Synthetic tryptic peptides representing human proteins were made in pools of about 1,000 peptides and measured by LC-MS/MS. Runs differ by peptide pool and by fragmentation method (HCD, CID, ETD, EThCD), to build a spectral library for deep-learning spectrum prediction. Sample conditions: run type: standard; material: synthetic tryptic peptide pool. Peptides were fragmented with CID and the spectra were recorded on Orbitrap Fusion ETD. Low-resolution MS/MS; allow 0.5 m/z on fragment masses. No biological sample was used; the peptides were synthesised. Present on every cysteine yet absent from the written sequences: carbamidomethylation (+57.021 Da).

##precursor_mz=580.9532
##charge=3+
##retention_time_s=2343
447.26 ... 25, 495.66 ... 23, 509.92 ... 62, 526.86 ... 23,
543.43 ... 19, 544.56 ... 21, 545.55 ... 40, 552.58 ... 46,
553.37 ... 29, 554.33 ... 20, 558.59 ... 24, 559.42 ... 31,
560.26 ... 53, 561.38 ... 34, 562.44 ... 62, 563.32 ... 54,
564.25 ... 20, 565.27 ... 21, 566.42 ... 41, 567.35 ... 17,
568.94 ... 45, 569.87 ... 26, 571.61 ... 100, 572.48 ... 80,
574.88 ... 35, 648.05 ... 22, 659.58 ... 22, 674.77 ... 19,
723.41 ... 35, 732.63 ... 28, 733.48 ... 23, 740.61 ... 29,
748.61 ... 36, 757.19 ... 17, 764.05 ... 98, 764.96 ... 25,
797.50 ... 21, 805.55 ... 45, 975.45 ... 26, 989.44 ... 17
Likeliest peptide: MNM[Oxidation]NLRELYLADNK [90%] or M[Oxidation]NMNLRELYLADNK [10%]
The doubt is over which residue is modified.
PTMs: oxidation on M3
Precursor error: +2.5 ppm
Assignments (top candidate):
- b8++, 509.92
- y5+, 560.26
- y13++, 805.55
- y12++, 748.61
- y6+, 723.41
- y4+, 447.26
- b10++, 648.05